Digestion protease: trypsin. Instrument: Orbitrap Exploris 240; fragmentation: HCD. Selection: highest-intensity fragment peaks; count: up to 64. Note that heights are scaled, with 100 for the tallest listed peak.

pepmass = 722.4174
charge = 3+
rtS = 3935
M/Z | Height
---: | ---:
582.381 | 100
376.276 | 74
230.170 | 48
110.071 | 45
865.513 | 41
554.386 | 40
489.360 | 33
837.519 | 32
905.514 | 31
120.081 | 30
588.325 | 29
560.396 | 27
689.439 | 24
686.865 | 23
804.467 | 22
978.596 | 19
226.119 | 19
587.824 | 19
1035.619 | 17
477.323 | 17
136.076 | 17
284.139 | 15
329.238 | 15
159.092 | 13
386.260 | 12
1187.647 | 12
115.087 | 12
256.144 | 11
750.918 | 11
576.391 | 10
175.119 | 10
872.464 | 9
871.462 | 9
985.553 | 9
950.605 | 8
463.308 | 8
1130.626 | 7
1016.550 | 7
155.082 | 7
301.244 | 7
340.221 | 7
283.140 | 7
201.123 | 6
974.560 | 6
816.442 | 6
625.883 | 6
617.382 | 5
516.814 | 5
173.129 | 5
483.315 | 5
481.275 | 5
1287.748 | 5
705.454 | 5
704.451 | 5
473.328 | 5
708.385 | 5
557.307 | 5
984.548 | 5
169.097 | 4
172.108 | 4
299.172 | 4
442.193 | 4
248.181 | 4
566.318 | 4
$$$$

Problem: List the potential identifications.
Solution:
1. (+229.16)-VGPVPWLGPQTDEAIK(+229.16)	0.99

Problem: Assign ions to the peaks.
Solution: 582.381 [b4]; 376.276 [y1]; 230.170 [cleaved tag]; 865.513 [b6]; 554.386 [a4]; 489.360 [y2]; 837.519 [a6]; 905.514 [y6]; 560.396 [y3]; 689.439 [y4]; 804.467 [y5]; 978.596 [b7]; 226.119 [internal PQ]; 1035.619 [b8]; 284.139 [internal PW]; 329.238 [b1]; 159.092 [imm. W]; 386.260 [b2]; 1187.647 [y9]; 256.144 [internal PW-CO]; 950.605 [a7]; 1130.626 [y8]; 1016.550 [y7-NH3]; 155.082 [internal GP]; 301.244 [a1]; 283.140 [internal GPQ]; 483.315 [b3]; 557.307 [y8-NH3²⁺]; 442.193 [internal PQTD]